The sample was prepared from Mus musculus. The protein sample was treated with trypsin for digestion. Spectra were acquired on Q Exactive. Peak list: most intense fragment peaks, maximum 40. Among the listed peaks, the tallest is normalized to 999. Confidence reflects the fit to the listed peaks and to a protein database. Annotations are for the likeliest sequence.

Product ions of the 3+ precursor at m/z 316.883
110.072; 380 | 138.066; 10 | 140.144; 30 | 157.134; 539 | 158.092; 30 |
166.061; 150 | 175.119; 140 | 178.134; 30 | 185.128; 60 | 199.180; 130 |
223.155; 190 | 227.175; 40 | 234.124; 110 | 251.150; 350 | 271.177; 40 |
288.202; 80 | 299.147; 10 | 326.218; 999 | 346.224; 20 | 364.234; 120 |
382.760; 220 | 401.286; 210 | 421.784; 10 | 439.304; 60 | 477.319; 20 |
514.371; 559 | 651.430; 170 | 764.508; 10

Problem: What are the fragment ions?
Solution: y1 175.119, y2 288.202, y3 401.286, y4 514.371, y5 651.430, y5++ 326.218, y6 764.508, y6++ 382.760, y7++ 439.304, b2 185.128, y1-NH3 158.092, y2-NH3 271.177, a2 157.134, int LL-CO 199.180, int LH-CO 223.155, int LL 227.175, int LH 251.150, int LLH 364.234, int LLHL 477.319, Imm-H 110.072

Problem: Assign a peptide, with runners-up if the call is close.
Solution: ALLHLLLR (99%)

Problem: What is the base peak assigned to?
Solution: The signal at m/z 326.218 corresponds to y5++, namely the last 5 residues (HLLLR), charge 2+.

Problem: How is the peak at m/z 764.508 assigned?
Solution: Identity of m/z 764.508: y6 - the last 6 residues (LHLLLR), charge 1+.

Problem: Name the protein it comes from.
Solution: Complement C4-A (C4a, A0AAQ4VMX2), residues 1260 to 1267 (not unique: other genes encoding it, 4).

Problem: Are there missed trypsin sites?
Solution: The peptide contains none.